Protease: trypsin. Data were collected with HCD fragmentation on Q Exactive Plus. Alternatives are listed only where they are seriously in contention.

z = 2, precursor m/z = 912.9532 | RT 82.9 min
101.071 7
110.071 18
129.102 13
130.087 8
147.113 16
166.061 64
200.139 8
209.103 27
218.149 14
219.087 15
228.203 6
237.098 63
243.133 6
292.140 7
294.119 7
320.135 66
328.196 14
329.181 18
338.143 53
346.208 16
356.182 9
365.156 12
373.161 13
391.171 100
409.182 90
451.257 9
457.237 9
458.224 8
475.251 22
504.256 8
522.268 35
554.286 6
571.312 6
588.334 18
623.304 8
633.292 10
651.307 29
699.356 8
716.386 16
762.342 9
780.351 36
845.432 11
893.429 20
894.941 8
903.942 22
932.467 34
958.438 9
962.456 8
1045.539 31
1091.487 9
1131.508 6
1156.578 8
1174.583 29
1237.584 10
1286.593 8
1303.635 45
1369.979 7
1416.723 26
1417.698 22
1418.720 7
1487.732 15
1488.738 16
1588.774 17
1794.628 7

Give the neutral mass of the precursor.
From (m/z − 1.00728) × 2 we get 1823.892 Da.

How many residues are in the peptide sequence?
Peptide length = 16 residues.

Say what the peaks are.
147.113 y1 | 218.149 y2 | 346.208 y3 | 475.251 y4 | 588.334 y5 | 716.386 y6 | 845.432 y7 | 932.467 y8 | 1045.539 y9 | 1174.583 y10 | 1303.635 y11 | 1416.723 y12 | 166.061 b1 | 237.098 b2 | 338.143 b3 | 409.182 b4 | 522.268 b5 | 651.307 b6 | 780.351 b7 | 893.429 b8 | 1237.584 b11 | 129.102 y1-H2O | 130.087 y1-NH3 | 200.139 y2-H2O | 328.196 y3-H2O | 329.181 y3-NH3 | 457.237 y4-H2O | 458.224 y4-NH3 | 571.312 y5-NH3 | 699.356 y6-NH3 | 1156.578 y10-H2O | 1286.593 y11-NH3 | 219.087 b2-H2O | 320.135 b3-H2O | 391.171 b4-H2O | 504.256 b5-H2O | 633.292 b6-H2O | 762.342 b7-H2O | 962.456 b9-H2O | 1091.487 b10-H2O | 209.103 a2 | 903.942 prec-H2O²⁺ | 243.133 internal LE | 101.071 Imm-Q | 110.071 Imm-H

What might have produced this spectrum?
[+27.9949]-HATALEELSEQLEQAK - 90%